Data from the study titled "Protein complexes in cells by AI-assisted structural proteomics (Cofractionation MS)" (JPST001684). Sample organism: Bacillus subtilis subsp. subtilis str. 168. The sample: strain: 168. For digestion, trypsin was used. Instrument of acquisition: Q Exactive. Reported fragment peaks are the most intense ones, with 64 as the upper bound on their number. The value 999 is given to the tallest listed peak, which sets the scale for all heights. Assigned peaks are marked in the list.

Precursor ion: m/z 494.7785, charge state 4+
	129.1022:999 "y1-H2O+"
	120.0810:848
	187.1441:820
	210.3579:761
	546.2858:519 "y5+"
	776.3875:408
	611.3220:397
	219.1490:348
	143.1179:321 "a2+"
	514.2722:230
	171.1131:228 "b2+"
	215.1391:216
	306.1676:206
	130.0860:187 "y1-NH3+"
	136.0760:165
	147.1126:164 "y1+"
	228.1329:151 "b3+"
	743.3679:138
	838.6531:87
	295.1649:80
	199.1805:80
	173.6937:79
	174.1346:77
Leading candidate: IGGLGQQGHLLDIKPSNTK (low, 60%)
Observed mass: 1975.085 Da